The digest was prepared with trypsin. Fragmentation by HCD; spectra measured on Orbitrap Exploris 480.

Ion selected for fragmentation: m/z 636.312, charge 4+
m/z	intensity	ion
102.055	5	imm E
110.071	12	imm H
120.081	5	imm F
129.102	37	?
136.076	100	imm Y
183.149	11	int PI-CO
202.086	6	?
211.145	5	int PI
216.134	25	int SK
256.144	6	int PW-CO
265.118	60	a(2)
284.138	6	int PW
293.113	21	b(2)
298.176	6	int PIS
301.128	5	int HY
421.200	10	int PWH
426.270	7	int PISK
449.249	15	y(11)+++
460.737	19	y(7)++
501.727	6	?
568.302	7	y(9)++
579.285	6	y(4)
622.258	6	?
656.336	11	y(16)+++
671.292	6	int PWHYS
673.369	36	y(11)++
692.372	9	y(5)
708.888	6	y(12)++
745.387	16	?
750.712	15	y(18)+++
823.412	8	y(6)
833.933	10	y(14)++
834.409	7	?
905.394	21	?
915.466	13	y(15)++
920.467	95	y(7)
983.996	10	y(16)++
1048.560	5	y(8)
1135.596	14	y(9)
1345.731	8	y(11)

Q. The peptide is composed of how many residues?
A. 20 amino acid residues.

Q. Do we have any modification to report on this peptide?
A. No.

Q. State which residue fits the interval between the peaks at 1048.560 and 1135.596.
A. Here the gap is 87.036, a match for serine (S) with its residue mass of 87.032.

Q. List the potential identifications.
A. YEPWHYSYAPISKPMLEQFR
Chance of being right: 99%

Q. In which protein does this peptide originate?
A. Peptidase M15B and M15C DD-carboxypeptidase VanY/endolysin (Celly_0615, F0RAQ7, Cellulophaga lytica), residues 189 to 208.

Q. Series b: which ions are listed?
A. b2.

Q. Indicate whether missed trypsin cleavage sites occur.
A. Missed cleavages: none.